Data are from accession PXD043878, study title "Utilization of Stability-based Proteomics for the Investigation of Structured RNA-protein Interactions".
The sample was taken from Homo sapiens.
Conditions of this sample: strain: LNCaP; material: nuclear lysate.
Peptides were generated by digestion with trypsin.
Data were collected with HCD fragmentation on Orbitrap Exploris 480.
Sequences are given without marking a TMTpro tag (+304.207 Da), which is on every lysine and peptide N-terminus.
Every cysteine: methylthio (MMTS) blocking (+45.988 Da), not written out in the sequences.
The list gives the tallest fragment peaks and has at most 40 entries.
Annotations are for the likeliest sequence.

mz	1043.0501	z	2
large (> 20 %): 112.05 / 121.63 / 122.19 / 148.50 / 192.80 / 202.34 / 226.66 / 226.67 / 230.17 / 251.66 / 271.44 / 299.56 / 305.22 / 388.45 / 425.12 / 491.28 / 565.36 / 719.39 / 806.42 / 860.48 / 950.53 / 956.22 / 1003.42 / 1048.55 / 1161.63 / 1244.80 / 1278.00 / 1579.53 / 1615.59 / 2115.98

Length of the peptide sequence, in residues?
13 residues in total.

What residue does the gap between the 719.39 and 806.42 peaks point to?
Observed 87.03, residue mass 87.03, matched to serine (S).

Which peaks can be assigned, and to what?
565.36 y(2) +NK; 491.28 b(2) +GE; 719.39 b(4) +VE; 806.42 b(5) +S; 1048.55 b(7) +IE; 1161.63 b(8) +L; 860.48 y(5)-CH4SO; 305.22 tag ion

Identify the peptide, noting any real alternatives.
  GEVESIELPM[+15.9949]DNK (near certain)

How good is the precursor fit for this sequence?
The theoretical value, m/z 1043.0551, yields a relative error of -4.8 ppm.

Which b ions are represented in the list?
b2, b4, b5, b7 and b8.

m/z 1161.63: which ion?
mz=1161.63; ion=b(8); description=the first 8 residues (GEVESIEL), charge 1+